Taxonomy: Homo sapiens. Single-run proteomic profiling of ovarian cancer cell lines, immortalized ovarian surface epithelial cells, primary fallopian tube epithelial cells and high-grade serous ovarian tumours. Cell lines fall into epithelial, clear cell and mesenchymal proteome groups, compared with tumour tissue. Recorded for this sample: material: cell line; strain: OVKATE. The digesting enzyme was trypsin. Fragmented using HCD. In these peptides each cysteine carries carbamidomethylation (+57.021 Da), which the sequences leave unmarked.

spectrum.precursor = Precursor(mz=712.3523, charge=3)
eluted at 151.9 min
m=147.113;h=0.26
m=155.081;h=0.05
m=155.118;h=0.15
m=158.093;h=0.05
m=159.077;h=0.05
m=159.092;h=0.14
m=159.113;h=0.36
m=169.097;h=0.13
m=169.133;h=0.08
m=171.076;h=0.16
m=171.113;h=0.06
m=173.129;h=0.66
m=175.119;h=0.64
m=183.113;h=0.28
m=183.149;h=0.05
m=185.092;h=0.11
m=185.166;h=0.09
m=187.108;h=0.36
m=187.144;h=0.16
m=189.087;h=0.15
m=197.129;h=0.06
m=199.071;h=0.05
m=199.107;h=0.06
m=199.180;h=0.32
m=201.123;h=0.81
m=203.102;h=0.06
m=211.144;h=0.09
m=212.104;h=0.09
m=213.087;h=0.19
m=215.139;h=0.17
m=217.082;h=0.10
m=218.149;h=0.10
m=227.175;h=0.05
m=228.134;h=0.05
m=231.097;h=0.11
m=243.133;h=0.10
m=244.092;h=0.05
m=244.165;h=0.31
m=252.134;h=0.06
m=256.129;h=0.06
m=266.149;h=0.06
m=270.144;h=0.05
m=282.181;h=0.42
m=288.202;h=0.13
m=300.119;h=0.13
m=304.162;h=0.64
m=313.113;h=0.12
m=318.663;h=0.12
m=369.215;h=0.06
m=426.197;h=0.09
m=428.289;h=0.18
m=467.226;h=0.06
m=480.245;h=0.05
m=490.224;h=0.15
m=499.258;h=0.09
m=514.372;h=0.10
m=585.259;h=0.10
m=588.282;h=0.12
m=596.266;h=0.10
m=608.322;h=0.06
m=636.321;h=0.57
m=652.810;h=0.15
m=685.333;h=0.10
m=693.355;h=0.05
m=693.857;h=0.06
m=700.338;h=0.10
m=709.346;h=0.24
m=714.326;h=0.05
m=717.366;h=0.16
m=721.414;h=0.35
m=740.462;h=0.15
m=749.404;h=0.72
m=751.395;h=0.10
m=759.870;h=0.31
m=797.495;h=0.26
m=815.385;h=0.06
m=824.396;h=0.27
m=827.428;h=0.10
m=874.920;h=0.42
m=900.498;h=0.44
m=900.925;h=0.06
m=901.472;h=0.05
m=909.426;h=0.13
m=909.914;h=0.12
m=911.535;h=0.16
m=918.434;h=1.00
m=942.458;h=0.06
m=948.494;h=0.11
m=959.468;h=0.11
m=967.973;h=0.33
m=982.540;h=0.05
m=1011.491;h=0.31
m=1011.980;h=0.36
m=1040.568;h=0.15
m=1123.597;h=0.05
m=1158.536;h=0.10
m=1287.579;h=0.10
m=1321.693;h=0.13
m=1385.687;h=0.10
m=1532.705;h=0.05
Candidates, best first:
1. LSVSTETLESELEARGEER - 99%
Calculated mass: 2134.0390 Da; Precursor mass error: -1.8 ppm; Explained intensity: 56%; Protein match: Leucine-rich repeat-containing protein 58 (LRRC58, Q96CX6); Measured neutral mass: 2134.035 Da; Order not shown by the fragments: S10-E11, L12-E13, A14-R15, G16-E17
Fragment assignments:
158.09  y1-NH3
159.11  internal-SV-CO
169.10  internal-SV-H2O
171.08  internal-ST-H2O
173.13  a2
175.12  y1
183.11  b2-H2O
187.11  internal-SV
187.14  internal-TL-CO
189.09  internal-ST
197.13  internal-TL-H2O
199.07  internal-ES-H2O
201.12  b2
203.10  internal-TE-CO
213.09  internal-TE-H2O
215.14  internal-TL
217.08  internal-ES
231.10  internal-TE
243.13  internal-LE
282.18  b3-H2O
304.16  y2
369.22  b4-H2O
480.25  y8^2+
490.22  y4
588.28  y10^2+
652.81  y11^2+
700.34  b7-H2O
709.35  y12^2+
717.37  y6
759.87  y13^2+
815.39  y14-H2O^2+
824.40  y14^2+
874.92  y15^2+
909.43  y16-H2O^2+
909.91  y16-NH3^2+
918.43  y16^2+
942.46  y8-NH3
959.47  y17-NH3^2+
967.97  y17^2+
1011.49  y18^2+
1158.54  b11-H2O
1287.58  y11-NH3